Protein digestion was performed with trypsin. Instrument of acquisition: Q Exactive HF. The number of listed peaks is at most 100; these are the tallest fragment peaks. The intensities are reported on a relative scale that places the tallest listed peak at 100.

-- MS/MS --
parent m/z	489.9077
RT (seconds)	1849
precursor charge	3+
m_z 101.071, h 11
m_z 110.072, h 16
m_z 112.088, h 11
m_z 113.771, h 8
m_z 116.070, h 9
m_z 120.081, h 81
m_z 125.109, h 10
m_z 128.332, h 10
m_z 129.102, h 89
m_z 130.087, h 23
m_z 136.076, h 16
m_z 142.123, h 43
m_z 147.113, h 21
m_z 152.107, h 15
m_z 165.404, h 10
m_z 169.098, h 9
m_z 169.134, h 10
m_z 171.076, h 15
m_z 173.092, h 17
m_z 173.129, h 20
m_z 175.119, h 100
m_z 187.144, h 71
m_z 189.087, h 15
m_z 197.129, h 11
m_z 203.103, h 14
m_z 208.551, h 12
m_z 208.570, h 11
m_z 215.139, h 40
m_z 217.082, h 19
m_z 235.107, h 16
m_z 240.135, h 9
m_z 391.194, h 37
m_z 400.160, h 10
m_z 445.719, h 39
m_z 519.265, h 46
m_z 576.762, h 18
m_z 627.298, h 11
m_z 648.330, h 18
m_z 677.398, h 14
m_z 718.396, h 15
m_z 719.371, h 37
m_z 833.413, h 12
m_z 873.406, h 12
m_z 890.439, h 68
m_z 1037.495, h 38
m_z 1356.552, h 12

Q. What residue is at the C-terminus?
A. The residue is arginine (R).

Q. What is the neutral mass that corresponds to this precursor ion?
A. 1466.701 Da [(m/z − 1.00728) × 3].

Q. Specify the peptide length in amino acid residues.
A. 13 amino acid residues.

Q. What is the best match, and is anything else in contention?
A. LTTDFGNAEKTDR [99%]

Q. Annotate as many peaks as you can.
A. 175.119: y1, 120.081: imm F, 187.144: a2, 890.439: y8, 519.265: y9^2, 215.139: b2, 445.719: y8^2, 1037.495: y9, 391.194: y3, 719.371: y6, 217.082: int. TD, 576.762: y10^2, 648.330: y5, 189.087: int. TD-CO, 203.103: int. TT, 833.413: y7, 873.406: y8-NH3, 627.298: y11^2, 197.129: b2-H2O, 112.088: imm R-NH3

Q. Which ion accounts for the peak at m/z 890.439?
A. The ion at m/z 890.439 is y8, corresponding to the last 8 residues (GNAEKTDR), charge 1+.

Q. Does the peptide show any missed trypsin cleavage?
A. Missed cleavages: 1; C-terminal to K10.

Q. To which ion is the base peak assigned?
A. You are looking at y1 at m/z 175.119, which corresponds to the last residue (R), charge 1+.

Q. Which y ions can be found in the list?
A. y1, y3, y5, y6, y7, y8, y9, y10 and y11.